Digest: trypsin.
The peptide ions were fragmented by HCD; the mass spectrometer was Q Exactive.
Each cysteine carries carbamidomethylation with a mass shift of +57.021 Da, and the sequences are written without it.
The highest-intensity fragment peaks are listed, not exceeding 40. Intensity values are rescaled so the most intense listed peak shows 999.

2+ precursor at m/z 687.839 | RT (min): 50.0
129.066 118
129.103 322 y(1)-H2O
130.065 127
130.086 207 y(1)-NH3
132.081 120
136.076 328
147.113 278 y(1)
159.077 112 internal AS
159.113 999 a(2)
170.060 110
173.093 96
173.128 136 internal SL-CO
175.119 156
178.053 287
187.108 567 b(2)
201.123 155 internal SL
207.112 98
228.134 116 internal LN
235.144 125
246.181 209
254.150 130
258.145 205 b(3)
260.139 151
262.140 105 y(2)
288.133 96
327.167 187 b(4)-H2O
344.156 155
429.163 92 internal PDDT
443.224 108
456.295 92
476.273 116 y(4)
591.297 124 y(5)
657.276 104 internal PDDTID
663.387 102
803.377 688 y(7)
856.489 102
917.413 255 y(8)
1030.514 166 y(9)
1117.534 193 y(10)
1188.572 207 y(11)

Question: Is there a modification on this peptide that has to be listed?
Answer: No, nothing to report.

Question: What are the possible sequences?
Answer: SVASLNPDDTIDK
Assignment confidence: 99%

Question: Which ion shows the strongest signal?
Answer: The peak at m/z 159.113 comes from a(2), that is, the first 2 residues (SV), charge 1+, minus CO.